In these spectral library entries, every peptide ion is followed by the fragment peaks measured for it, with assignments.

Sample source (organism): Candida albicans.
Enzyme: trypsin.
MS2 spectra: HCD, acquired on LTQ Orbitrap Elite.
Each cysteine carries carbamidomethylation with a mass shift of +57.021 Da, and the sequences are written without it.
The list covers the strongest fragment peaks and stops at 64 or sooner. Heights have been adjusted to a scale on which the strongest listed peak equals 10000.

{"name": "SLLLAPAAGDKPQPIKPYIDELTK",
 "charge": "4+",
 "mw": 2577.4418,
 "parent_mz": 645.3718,
 "data": [[1541.873, 545, "y_13+"], [1316.754, 745, "y_11+"], [1106.614, 779, "y_9+"], [1103.626, 426], [1041.573, 1238, "y_19++ iso1"], [1041.077, 752, "y_19++"], [1007.552, 384], [993.048, 1537, "y_18++ iso1"], [992.546, 1153, "y_18++"], [978.520, 3269, "y_8+"], [975.534, 684], [957.027, 1285, "y_17++"], [921.510, 854, "y_16++"], [874.476, 379], [849.486, 644], [835.986, 669, "y_14++ iso1"], [835.484, 563, "y_14++"], [807.439, 396], [771.436, 423, "y_13++"], [765.393, 655], [748.445, 372], [718.400, 1050, "y_6+"], [718.064, 376, "y_20+++"], [694.384, 3008, "y_19+++"], [638.354, 502, "y_17+++"], [631.385, 372], [605.319, 477, "y_5+"], [597.303, 430], [553.811, 378, "y_9++"], [540.283, 771, "PAAGDK internal"], [490.293, 755, "y_4+"], [489.764, 838, "y_8++"], [474.270, 445], [431.726, 387], [427.295, 368, "b_4+"], [412.184, 807, "PAAGD internal"], [385.247, 421], [339.241, 550, "PIK internal"], [314.209, 2646, "b_3+"], [298.213, 453, "LLA internal"], [272.161, 424], [269.187, 445], [261.125, 703, "PY internal"], [254.151, 457], [248.161, 1070, "y_2+"], [240.135, 1361, "APA internal"], [233.130, 582, "PY-CO internal"], [227.177, 2805, "LL internal"], [226.120, 1152, "PQ internal"], [201.124, 6216, "b_2+"], [199.182, 2496, "LL-CO internal"], [185.129, 466, "LA internal"], [183.150, 471], [173.129, 10000, "a_2+"], [171.114, 567], [169.098, 2964, "AP internal"], [157.134, 456, "LA-CO internal"], [147.114, 966, "y_1+"], [143.119, 1218], [141.103, 2920, "AP-CO internal"], [136.076, 421, "immonium Y"], [130.087, 566, "y_1-NH3+"], [129.103, 4622, "y_1-H2O+"], [120.082, 572]]}
Confidence in the match: 99%